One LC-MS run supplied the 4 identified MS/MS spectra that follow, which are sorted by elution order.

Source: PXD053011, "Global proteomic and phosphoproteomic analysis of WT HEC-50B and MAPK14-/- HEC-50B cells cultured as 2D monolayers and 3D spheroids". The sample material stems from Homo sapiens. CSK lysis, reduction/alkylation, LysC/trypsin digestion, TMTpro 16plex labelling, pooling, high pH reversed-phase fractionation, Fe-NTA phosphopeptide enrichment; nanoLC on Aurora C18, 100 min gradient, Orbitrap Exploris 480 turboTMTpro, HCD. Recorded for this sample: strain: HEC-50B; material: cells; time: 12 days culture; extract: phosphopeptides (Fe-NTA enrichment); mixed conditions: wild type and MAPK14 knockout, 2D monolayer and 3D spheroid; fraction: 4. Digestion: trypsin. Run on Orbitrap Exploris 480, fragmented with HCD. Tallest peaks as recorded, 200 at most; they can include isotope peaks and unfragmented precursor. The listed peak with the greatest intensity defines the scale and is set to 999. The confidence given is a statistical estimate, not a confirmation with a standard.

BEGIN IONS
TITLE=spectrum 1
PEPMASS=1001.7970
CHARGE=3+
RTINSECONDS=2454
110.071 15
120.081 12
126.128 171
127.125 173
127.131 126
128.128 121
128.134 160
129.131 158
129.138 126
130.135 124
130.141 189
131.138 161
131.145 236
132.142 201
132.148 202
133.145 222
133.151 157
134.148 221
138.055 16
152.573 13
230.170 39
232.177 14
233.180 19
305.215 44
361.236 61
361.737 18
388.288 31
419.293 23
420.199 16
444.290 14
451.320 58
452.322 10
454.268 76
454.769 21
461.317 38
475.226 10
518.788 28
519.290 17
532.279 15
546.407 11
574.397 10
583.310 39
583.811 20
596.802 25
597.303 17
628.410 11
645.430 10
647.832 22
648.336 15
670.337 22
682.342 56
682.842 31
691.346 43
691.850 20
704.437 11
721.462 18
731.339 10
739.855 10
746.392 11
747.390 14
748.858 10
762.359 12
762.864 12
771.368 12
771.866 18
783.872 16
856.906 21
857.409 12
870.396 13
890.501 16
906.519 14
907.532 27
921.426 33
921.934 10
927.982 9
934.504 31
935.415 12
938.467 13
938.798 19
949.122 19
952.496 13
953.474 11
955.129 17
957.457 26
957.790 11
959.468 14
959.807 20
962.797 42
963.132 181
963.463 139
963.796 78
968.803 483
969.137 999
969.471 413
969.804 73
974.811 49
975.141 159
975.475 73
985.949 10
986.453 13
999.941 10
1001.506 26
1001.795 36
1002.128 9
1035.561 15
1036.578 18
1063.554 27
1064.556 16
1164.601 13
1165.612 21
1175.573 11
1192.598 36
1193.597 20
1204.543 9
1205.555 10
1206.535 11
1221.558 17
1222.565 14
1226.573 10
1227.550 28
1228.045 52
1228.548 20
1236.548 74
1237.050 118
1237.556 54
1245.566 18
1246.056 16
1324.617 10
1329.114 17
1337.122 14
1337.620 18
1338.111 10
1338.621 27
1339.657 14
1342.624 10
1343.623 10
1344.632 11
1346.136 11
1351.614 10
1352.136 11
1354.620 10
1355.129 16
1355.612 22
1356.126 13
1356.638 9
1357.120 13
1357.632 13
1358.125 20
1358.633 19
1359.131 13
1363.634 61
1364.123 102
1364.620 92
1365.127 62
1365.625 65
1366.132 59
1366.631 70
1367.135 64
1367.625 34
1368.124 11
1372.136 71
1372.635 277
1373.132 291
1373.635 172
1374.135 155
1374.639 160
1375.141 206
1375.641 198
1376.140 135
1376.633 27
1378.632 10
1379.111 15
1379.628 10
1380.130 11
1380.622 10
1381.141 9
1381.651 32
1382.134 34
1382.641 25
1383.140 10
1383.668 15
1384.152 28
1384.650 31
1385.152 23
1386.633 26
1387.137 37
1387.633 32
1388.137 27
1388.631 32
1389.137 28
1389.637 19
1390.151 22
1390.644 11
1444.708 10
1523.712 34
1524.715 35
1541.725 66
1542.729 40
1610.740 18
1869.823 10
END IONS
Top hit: (tmtpro)-RIAC(cam)EEEFSDS(ph)EEEGEGGRK(tmtpro) selected as M+1 (confidence 90%) or (tmtpro)-RIAC(cam)EEEFS(ph)DSEEEGEGGRK(tmtpro) selected as M+1 (confidence 10%)
Too few site-determining ions to place the modification firmly.
Formula: C108[13C]14H195N30[15N]4O49PS; Monoisotopic mass: 3001.3622 Da; Residues the ladder does not order: C4-E5, S9-D10, G15-E16, G17-R19
Interpreted peaks (best match):
120.081 → imm. F
126.128 → reporter ion
127.125 → reporter ion
127.131 → reporter ion
128.128 → reporter ion
128.134 → reporter ion
129.131 → reporter ion
129.138 → reporter ion
130.135 → reporter ion
130.141 → reporter ion
131.138 → reporter ion
131.145 → reporter ion
132.142 → reporter ion
132.148 → reporter ion
133.145 → reporter ion
133.151 → reporter ion
134.148 → reporter ion
305.215 → cleaved tag
361.236 → y4 2+
361.737 → y4 2+ isotope
451.320 → y1
452.322 → y1 isotope
454.268 → y6 2+
454.769 → y6 2+ isotope
461.317 → b1
518.788 → y7 2+
519.290 → y7 2+ isotope
532.279 → b6 2+
546.407 → a2
574.397 → b2
583.310 → y8 2+
583.811 → y8 2+ isotope
596.802 → b7 2+
597.303 → b7 2+ isotope
628.410 → b3-NH3
645.430 → b3
647.832 → y9 2+
648.336 → y9 2+ isotope
670.337 → b8 2+
682.342 → y10-H3PO4 2+
682.842 → y10-H3PO4 2+ isotope
704.437 → y4-NH3
721.462 → y4
731.339 → y10 2+
739.855 → y11-H3PO4 2+
762.359 → b10-H2O 2+
762.864 → b10-H2O 2+ isotope
771.368 → b10 2+
771.866 → b10 2+ isotope
856.906 → y13-H3PO4 2+
857.409 → y13-H3PO4 2+ isotope
870.396 → b12-H3PO4 2+
890.501 → y6-NH3
906.519 → a5
907.532 → y6
921.426 → y14-H3PO4 2+
921.934 → y14-H3PO4 2+ isotope
934.504 → b5
968.803 → precursor-H3PO4 3+
969.137 → precursor-H3PO4 3+ isotope
969.471 → precursor-H3PO4 3+ 2nd isotope
969.804 → precursor-H3PO4 3+ 3rd isotope
985.949 → y15-H3PO4 2+
986.453 → y15-H3PO4 2+ isotope
1035.561 → a6
1036.578 → y7
1063.554 → b6
1064.556 → b6 isotope
1164.601 → a7
1165.612 → y8
1175.573 → b7-NH3
1192.598 → b7
1193.597 → b7 isotope
1227.550 → b19-H3PO4 2+
1228.045 → b19-H3PO4 2+ isotope
1228.548 → b19-H3PO4 2+ 2nd isotope
1339.657 → b8
1523.712 → b10-H2O
1524.715 → b10-NH3
1541.725 → b10
1542.729 → b10 isotope
1610.740 → b11-H3PO4

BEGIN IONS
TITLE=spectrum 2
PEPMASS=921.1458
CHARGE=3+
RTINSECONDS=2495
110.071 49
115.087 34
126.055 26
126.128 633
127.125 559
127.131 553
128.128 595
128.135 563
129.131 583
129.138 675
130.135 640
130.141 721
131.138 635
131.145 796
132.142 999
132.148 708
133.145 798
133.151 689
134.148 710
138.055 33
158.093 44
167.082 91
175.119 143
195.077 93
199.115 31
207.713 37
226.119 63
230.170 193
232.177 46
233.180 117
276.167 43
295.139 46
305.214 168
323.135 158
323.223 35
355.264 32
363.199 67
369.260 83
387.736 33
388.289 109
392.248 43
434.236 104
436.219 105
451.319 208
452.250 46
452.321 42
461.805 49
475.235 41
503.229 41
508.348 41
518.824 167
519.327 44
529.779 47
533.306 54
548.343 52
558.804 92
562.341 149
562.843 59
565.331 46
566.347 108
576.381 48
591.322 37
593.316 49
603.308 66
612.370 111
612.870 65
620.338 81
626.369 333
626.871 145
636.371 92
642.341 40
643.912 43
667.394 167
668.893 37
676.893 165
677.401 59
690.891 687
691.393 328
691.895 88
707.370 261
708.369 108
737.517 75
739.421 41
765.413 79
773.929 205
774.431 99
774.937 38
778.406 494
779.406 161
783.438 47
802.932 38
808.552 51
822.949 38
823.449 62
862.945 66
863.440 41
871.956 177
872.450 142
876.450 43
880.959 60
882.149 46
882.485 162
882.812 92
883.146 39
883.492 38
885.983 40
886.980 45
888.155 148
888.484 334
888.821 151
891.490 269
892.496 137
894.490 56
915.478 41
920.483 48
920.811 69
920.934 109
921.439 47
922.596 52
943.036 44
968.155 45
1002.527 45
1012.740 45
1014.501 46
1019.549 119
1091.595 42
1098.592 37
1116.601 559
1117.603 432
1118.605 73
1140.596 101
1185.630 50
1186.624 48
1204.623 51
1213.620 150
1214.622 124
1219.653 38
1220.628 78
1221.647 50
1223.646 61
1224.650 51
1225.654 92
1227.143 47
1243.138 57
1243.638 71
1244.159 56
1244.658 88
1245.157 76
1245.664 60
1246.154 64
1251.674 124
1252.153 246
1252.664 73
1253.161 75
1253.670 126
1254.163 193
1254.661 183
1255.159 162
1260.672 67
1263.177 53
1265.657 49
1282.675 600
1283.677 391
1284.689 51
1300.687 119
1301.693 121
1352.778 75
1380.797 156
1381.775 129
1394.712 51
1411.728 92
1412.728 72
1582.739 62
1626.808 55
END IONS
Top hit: (tmtpro)-K(tmtpro)ANNSQEPS(ph)PQLASSVASTR selected as M+1 (confidence 99%)
Formula: C100[13C]14H193N30[15N]4O42P; Monoisotopic mass: 2759.4100 Da; Residues the ladder does not order: none
Interpreted peaks:
126.128 → reporter ion
127.125 → reporter ion
127.131 → reporter ion
128.128 → reporter ion
128.135 → reporter ion
129.131 → reporter ion
129.138 → reporter ion
130.135 → reporter ion
130.141 → reporter ion
131.138 → reporter ion
131.145 → reporter ion
132.142 → reporter ion
132.148 → reporter ion
133.145 → reporter ion
133.151 → reporter ion
134.148 → reporter ion
158.093 → y1-NH3
175.119 → y1
226.119 → internal-PQ
276.167 → y2
305.214 → cleaved tag
363.199 → y3
369.260 → b1 2+
434.236 → y4
461.805 → b3 2+
518.824 → b4 2+
519.327 → b4 2+ isotope
533.306 → y5
558.804 → y11 2+
562.341 → b5 2+
562.843 → b5 2+ isotope
593.316 → y12-H3PO4 2+
603.308 → y6-NH3
620.338 → y6
626.369 → b6 2+
626.871 → b6 2+ isotope
690.891 → b7 2+
691.393 → b7 2+ isotope
691.895 → b7 2+ 2nd isotope
707.370 → y7
708.369 → y7 isotope
737.517 → b1
739.421 → b8 2+
773.929 → b9-H3PO4 2+
774.431 → b9-H3PO4 2+ isotope
774.937 → b9-H3PO4 2+ 2nd isotope
778.406 → y8
779.406 → y8 isotope
808.552 → b2
888.155 → precursor-H3PO4 3+
888.484 → precursor-H3PO4 3+ isotope
888.821 → precursor-H3PO4 3+ 2nd isotope
891.490 → y9
892.496 → y9 isotope
920.811 → precursor 3+
1002.527 → y10-NH3
1019.549 → y10
1098.592 → y11-H2O
1116.601 → y11
1117.603 → y11 isotope
1118.605 → y11 2nd isotope
1185.630 → y12-H3PO4
1186.624 → y12-H3PO4 isotope
1243.138 → b18 2+
1243.638 → b18 2+ isotope
1282.675 → y13-H3PO4
1283.677 → y13-H3PO4 isotope
1284.689 → y13-H3PO4 2nd isotope
1411.728 → y14-H3PO4
1412.728 → y14-H3PO4 isotope
1626.808 → b9-H2O

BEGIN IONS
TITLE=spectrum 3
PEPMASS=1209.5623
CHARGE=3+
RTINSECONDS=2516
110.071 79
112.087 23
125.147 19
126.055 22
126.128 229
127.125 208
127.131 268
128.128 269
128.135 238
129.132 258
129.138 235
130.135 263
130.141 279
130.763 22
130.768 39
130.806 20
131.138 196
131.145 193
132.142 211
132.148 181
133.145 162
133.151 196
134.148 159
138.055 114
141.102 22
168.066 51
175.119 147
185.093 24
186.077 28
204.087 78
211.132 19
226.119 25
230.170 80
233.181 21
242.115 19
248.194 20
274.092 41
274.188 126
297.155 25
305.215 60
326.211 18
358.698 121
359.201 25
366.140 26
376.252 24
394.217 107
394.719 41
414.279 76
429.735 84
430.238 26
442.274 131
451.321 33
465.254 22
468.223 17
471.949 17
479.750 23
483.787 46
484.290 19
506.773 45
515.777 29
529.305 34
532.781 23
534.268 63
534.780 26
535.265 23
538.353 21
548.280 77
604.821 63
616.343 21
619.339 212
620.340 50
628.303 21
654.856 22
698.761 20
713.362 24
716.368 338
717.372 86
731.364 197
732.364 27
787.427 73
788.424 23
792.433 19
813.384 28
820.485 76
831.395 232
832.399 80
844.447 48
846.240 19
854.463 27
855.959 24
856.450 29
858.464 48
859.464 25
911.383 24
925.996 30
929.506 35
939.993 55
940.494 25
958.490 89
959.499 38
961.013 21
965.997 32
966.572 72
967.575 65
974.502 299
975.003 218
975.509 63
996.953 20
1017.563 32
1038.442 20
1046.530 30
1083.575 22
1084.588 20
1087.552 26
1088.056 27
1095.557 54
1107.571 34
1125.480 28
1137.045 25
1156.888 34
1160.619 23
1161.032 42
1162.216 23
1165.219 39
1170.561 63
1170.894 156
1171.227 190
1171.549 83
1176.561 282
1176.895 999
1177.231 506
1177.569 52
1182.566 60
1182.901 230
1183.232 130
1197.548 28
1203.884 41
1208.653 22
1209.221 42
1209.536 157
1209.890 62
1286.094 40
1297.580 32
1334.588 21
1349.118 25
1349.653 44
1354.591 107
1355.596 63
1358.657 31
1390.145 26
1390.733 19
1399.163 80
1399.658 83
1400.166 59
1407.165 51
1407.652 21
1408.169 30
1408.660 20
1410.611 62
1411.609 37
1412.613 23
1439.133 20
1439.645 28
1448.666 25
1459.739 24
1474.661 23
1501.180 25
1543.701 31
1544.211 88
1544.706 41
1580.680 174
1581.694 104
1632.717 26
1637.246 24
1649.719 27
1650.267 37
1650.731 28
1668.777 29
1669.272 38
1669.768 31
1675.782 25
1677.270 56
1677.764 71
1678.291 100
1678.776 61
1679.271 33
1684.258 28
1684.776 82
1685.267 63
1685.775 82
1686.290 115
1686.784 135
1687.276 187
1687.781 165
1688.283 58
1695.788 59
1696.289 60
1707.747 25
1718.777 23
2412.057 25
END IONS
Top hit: (tmtpro)-HSSDINHLVTQGRES(ph)PEGSYTDDANQEVR selected as M+1 (confidence 99%)
Formula: C140[13C]7H231N44[15N]2O59P; Monoisotopic mass: 3624.6403 Da; Residues the ladder does not order: V9-E14, P16-E17, G18-D22, A24-E27
Interpreted peaks:
110.071 → imm. H
112.087 → imm. R-NH3
126.128 → reporter ion
127.125 → reporter ion
127.131 → reporter ion
128.128 → reporter ion
128.135 → reporter ion
129.132 → reporter ion
129.138 → reporter ion
130.135 → reporter ion
130.141 → reporter ion
131.138 → reporter ion
131.145 → reporter ion
132.142 → reporter ion
132.148 → reporter ion
133.145 → reporter ion
133.151 → reporter ion
134.148 → reporter ion
175.119 → y1
274.188 → y2
305.215 → cleaved tag
414.279 → a1
442.274 → b1
479.750 → b6 2+
529.305 → b2
548.280 → b7 2+
604.821 → b8 2+
616.343 → b3
628.303 → y5-NH3
716.368 → y6
717.372 → y6 isotope
731.364 → b4
732.364 → b4 isotope
813.384 → y7-H2O
831.395 → y7
832.399 → y7 isotope
844.447 → b5
939.993 → b14 2+
940.494 → b14 2+ isotope
958.490 → b6
959.499 → b6 isotope
974.502 → b15-H3PO4 2+
975.003 → b15-H3PO4 2+ isotope
975.509 → b15-H3PO4 2+ 2nd isotope
1087.552 → b17-H3PO4 2+
1088.056 → b17-H3PO4 2+ isotope
1095.557 → b7
1176.561 → precursor-H3PO4 3+
1176.895 → precursor-H3PO4 3+ isotope
1177.231 → precursor-H3PO4 3+ 2nd isotope
1177.569 → precursor-H3PO4 3+ 3rd isotope
1209.221 → precursor 3+
1334.588 → y23 2+
1354.591 → y12
1355.596 → y12 isotope
1390.733 → b10-H2O
1399.163 → y25-H3PO4 2+
1399.658 → y25-H3PO4 2+ isotope
1400.166 → y25-H3PO4 2+ 2nd isotope
1439.133 → y25-H2O 2+
1439.645 → y25-H2O 2+ isotope
1543.701 → y28-H3PO4 2+
1544.211 → y28-H3PO4 2+ isotope
1544.706 → y28-H3PO4 2+ 2nd isotope
1580.680 → y14
1581.694 → y14 isotope
1649.719 → y15-H3PO4
1650.731 → y15-H3PO4 isotope
1677.270 → b28-H3PO4 2+
1677.764 → b28-H3PO4 2+ isotope

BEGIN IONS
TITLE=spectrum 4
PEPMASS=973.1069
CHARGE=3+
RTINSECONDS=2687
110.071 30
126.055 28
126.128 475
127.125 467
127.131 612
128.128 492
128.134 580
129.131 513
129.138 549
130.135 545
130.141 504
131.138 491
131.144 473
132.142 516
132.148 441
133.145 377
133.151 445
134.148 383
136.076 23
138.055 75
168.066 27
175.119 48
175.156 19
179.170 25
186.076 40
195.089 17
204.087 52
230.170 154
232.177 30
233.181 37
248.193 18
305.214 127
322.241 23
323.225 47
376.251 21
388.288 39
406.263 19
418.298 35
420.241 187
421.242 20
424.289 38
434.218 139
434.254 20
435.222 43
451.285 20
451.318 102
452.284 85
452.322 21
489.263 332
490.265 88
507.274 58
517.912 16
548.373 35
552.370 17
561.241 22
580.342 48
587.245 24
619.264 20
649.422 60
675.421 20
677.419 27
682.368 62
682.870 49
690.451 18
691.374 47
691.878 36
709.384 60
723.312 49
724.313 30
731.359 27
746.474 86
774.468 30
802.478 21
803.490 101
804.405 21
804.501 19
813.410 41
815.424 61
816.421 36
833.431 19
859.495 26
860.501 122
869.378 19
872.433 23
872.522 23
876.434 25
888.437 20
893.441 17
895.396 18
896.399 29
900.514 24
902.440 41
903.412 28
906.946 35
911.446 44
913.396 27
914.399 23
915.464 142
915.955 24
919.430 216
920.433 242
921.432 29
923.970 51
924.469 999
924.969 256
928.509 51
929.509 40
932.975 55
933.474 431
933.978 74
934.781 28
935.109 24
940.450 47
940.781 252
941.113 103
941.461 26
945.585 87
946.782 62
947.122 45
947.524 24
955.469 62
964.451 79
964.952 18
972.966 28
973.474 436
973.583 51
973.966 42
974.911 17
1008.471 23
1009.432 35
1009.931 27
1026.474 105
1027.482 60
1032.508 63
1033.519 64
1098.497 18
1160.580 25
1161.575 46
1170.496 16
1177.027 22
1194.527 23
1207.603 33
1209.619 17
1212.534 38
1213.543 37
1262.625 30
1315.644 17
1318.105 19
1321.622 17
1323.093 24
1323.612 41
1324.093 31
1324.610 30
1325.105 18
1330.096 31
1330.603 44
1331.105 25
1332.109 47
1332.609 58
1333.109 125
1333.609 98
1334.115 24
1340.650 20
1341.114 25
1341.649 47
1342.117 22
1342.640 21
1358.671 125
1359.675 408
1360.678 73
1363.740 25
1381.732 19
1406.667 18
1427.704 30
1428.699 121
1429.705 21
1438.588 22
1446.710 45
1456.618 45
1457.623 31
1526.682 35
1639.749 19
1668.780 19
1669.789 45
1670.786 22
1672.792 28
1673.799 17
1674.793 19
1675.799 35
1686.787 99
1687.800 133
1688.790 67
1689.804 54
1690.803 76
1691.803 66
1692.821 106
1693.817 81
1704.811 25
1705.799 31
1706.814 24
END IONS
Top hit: (tmtpro)-FQESDDADEDYGRDS(ph)GPPTK(tmtpro) (confidence 90%)
Formula: C108[13C]14H184N27[15N]4O49P; Monoisotopic mass: 2916.2948 Da; Precursor mass error: +1.4 ppm; Residues the ladder does not order: S4-D5, A7-D8, E9-D10, Y11-S15
Interpreted peaks:
126.128 → reporter ion
127.125 → reporter ion
127.131 → reporter ion
128.128 → reporter ion
128.134 → reporter ion
129.131 → reporter ion
129.138 → reporter ion
130.135 → reporter ion
130.141 → reporter ion
131.138 → reporter ion
131.144 → reporter ion
132.142 → reporter ion
132.148 → reporter ion
133.145 → reporter ion
133.151 → reporter ion
134.148 → reporter ion
136.076 → imm. Y
305.214 → cleaved tag
424.289 → a1
451.318 → y1
452.284 → b1
452.322 → y1 isotope
552.370 → y2
580.342 → b2
649.422 → y3
682.368 → y10-H3PO4 2+
682.870 → y10-H3PO4 2+ isotope
691.374 → b3-H2O
709.384 → b3
731.359 → y10 2+
746.474 → y4
803.490 → y5
804.405 → y12-H3PO4 2+
804.501 → y5 isotope
872.522 → y6-H3PO4
893.441 → b5-H2O
911.446 → b5
940.450 → precursor-H3PO4 3+
1008.471 → b6-H2O
1026.474 → b6
1027.482 → b6 isotope
1194.527 → b8-H2O
1212.534 → b8
1213.543 → b8 isotope
1363.740 → y10-H3PO4
1438.588 → b10-H2O
1456.618 → b10
1457.623 → b10 isotope